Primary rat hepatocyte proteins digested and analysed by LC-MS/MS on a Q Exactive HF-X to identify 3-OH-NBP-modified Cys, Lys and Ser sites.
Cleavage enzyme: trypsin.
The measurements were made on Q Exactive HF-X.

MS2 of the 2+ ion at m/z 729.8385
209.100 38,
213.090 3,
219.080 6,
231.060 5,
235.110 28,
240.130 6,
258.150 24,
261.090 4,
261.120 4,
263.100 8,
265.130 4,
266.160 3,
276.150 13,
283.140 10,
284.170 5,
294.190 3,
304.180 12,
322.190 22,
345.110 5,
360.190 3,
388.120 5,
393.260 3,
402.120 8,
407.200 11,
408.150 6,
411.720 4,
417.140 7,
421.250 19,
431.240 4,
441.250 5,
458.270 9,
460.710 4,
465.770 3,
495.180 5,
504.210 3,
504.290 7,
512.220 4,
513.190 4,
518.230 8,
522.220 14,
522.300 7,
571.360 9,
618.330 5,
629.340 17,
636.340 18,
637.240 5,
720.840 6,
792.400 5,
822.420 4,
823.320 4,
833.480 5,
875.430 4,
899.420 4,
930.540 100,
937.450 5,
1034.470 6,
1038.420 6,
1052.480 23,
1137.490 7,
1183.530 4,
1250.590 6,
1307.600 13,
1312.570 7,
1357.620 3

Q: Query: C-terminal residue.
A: Residue: lysine (K).

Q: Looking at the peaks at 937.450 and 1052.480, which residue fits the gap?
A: Measured gap 115.030 versus residue mass 115.027: a match to aspartate (D).

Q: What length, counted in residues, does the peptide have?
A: Peptide length = 12 residues.

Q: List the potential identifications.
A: HGIITNWDDMEK [0.99]

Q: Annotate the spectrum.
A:
258.150: y2-H2O
276.150: y2
393.260: a4
407.200: y3
411.720: b7^2
417.140: internal-WDD
421.250: b4
460.710: b8-NH3^2
504.210: y4-H2O
504.290: b5-H2O
518.230: b9-NH3^2
522.220: y4
522.300: b5
618.330: b6-H2O
636.340: b6
637.240: y5
720.840: parent-H2O^2
822.420: b7
823.320: y6
937.450: b8
1034.470: b9-H2O
1038.420: y8
1052.480: b9
1183.530: b10
1312.570: b11

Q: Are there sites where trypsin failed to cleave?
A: The peptide contains none.

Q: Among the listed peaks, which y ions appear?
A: y2, y3, y4, y5, y6 and y8.

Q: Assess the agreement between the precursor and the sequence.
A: The calculated m/z comes out at 729.8377, for an error of +1.1 ppm.

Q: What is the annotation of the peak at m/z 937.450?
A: You are looking at b8 at m/z 937.450, which corresponds to the first 8 residues (HGIITNWD), charge 1+.